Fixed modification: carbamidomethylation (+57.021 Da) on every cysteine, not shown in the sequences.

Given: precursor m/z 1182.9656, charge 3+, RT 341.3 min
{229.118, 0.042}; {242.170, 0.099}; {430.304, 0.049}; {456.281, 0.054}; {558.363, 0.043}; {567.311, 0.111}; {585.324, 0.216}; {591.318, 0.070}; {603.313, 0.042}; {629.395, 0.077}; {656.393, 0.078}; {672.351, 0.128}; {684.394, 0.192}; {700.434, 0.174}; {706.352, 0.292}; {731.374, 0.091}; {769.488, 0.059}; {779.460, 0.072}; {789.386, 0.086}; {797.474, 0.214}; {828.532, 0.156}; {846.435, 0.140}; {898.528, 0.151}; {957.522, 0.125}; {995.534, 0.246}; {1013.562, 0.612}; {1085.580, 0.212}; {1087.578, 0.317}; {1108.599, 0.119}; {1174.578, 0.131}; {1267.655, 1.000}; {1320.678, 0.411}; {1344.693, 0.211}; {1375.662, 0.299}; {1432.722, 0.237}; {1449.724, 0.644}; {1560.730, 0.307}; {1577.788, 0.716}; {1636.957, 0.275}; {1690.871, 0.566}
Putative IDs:
1. EVLKDVLTDPAYSALQLLQEDDFDKAAQLAVK	almost certain
PTMs: none | Chemical formula: C159H256N38O53 | Cleavages seen: 17 of 31 | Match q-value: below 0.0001 | Species: Toxoplasma gondii
Annotated peaks: y23^2+ 1267.655; y14 1577.788; y13 1449.724; b9 1013.562; y15 1690.871; y12 1320.678; y14-17 1560.730; b9-18 995.534; y13-17 1432.722; b5 585.324; b7 797.474; b12 1344.693; b6 684.394; y7 700.434; y8 828.532; b8 898.528; b5-18 567.311; y14^2+ 789.386; a6 656.393; y6 629.395; b7-18 779.460; b11^2+ 591.318; int(VLKD) 456.281; y4 430.304; y5 558.363; b2 229.118; int(PAYSAL) 603.313

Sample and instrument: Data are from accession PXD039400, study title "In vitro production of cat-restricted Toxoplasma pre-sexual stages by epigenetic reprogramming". Species in the dataset: Homo sapiens and Toxoplasma gondii RH. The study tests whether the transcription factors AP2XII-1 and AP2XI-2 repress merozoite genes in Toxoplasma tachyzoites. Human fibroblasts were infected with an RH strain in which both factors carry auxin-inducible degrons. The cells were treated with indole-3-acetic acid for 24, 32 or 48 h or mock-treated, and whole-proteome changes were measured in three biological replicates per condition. Sample conditions: strain: RH AP2XII-1 mAID / AP2XI-2 mAID; material: infected human foreskin fibroblast cells; genotype: AP2XII-1 and AP2XI-2 conditional double knockdown (auxin-inducible degron); treatment: indole-3-acetic acid (AP2 depletion); time: 48 h; medium: DMEM with 10% fetal bovine serum. Peptides were produced with trypsin as the protease. The mass spectrometer was Q Exactive HF.